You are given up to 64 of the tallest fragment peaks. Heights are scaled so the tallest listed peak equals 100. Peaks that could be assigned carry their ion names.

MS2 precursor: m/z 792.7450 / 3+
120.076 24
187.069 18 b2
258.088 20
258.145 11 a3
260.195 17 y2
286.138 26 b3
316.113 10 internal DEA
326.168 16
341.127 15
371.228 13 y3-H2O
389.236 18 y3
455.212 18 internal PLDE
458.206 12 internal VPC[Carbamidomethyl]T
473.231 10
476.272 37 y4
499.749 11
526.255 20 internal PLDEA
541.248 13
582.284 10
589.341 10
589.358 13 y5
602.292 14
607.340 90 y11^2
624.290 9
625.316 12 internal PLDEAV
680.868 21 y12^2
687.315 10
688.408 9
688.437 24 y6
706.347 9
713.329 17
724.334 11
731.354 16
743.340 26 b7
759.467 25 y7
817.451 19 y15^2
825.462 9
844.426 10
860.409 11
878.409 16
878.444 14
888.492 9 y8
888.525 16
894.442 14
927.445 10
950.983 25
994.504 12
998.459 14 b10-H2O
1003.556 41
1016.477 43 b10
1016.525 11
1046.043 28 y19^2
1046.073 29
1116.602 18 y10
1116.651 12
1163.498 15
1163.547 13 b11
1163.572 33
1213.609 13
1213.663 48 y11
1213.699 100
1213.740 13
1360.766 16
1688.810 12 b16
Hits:
1. GEVPC[Carbamidomethyl]TVTTAFPLDEAVLSELK: very high
Elemental formula: C105H170N24O36S
Monoisotopic mass: 2375.1930 Da
Precursor error: +8.5 ppm
Share of listed intensity explained: 49%
Measured neutral mass: 2375.213 Da

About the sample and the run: The biological source of the sample is Rattus rattus. Purified rat megalin preparation analysed by LC-MS/MS on a TripleTOF 5600. Sample details: extract: purified megalin with co-purified proteins. Proteolysis was carried out with trypsin. Instrument for these spectra: TripleTOF 5600.